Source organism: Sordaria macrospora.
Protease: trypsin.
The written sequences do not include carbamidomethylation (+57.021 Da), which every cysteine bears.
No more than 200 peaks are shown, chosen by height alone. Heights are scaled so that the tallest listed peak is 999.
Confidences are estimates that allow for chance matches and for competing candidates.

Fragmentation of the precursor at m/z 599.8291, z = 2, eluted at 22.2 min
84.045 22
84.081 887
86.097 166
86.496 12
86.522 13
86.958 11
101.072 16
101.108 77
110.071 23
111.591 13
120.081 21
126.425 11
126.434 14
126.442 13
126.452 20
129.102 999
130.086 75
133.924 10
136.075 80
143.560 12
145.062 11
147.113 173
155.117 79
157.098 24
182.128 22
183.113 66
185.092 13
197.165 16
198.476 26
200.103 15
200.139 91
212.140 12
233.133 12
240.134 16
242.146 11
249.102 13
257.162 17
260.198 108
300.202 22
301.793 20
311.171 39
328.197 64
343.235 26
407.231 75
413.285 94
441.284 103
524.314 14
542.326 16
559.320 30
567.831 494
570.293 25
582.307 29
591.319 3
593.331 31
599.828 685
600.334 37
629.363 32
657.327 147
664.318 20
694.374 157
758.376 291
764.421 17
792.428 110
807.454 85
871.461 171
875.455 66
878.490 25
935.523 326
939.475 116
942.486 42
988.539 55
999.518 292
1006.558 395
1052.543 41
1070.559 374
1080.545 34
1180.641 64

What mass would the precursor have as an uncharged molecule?
Subtract 1.00728 from the m/z and multiply the result by 2: 1197.644 Da.

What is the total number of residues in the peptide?
The peptide has 11 residues.

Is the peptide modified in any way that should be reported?
Yes, the peptide carries oxidation on M9.

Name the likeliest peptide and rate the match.
1. KAGAITSYM[Oxidation]IK (near certain, 99%)

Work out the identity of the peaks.
84.081 K-NH3 immonium; 86.097 L/I immonium; 101.108 a1; 129.102 y1-H2O; 130.086 y1-NH3; 136.075 Y immonium; 147.113 y1; 182.128 b2-H2O; 183.113 b2-NH3; 200.103 int(AGA); 200.139 b2; 212.140 b5-H2O(2+); 240.134 b3-NH3; 257.162 b3; 260.198 y2; 300.202 a4; 311.171 b4-NH3; 328.197 b4; 343.235 y3-CH4SO; 407.231 y3; 413.285 a5; 441.284 b5; 524.314 b6-H2O; 542.326 b6; 567.831 prec-CH4SO(2+); 570.293 y4; 591.319 prec-NH3(2+); 593.331 y5-CH4SO; 599.828 prec(2+); 600.334 prec(2+) 13C; 629.363 b7; 657.327 y5; 694.374 y6-CH4SO; 758.376 y6; 792.428 b8; 871.461 y7; 935.523 y9-CH4SO; 939.475 b9; 942.486 y8; 999.518 y9; 1006.558 y10-CH4SO; 1052.543 b10; 1070.559 y10

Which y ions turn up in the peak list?
y1, y2, y3, y4, y5, y6, y7, y8, y9 and y10.

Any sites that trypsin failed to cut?
The count is 1, after K1.